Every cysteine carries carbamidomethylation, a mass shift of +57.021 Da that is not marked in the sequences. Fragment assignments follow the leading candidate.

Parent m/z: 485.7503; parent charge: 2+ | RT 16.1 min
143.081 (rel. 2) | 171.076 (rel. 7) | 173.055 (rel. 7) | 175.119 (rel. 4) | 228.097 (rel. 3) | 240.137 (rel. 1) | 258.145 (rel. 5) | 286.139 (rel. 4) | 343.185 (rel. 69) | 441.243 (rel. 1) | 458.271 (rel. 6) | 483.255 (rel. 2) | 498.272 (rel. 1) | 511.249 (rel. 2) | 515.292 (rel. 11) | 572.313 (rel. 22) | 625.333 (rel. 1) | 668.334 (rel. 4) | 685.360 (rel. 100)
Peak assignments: {"y1 +R": 175.12, "y4 +P[Oxidation]GL": 458.27, "y5 +G": 515.29, "y6 +G": 572.31, "y7 +P[Oxidation]": 685.36, "y7 2+": 343.19, "b2 +DG": 173.06, "b3 +L": 286.14, "y4-NH3": 441.24, "y7-NH3": 668.33, "a3": 258.15, "P[Oxidation]G-CO internal": 143.08, "P[Oxidation]G internal": 171.08, "P[Oxidation]GG internal": 228.10, "P[Oxidation]GGP[Oxidation]GL internal": 511.25}
Rank 1: DGLP[Oxidation]GGP[Oxidation]GLR [moderate, 75%]

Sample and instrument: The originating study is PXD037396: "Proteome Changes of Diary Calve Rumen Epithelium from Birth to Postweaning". The analysed material came from Bos taurus. Experimental condition: strain: Holstein; material: rumen epithelium. Protease: trypsin. Data were collected with HCD fragmentation on Q Exactive HF.